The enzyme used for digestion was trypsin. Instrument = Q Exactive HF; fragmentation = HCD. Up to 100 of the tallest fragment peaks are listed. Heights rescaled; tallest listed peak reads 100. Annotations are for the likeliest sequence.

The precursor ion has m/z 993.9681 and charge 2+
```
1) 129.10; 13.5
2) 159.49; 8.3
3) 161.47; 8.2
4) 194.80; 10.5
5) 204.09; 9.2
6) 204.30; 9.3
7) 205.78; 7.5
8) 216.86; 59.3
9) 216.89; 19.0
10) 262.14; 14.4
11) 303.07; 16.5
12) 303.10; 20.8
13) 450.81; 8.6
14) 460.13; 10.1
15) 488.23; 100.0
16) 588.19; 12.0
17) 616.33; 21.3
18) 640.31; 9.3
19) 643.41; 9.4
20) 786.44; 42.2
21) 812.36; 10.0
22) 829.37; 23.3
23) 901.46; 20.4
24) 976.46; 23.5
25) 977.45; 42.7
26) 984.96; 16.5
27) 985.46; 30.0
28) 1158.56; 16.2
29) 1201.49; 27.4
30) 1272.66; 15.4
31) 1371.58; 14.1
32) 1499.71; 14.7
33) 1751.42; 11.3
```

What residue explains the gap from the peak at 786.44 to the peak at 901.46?
The spacing of 115.02 matches aspartate (D), whose residue mass is 115.03.

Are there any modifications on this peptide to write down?
No, nothing to report.

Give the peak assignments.
129.10 is y1-H2O | 262.14 is y2 | 460.13 is b4 | 488.23 is y4 | 588.19 is b5 | 616.33 is y5 | 786.44 is y7 | 812.36 is b7-NH3 | 829.37 is b7 | 901.46 is y8 | 984.96 is p-H2O++ | 985.46 is p-NH3++ | 1158.56 is y10 | 1201.49 is b10 | 1371.58 is b12 | 1499.71 is b13

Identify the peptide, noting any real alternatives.
NDDDQKIEQDGIKPEDK, probability 99%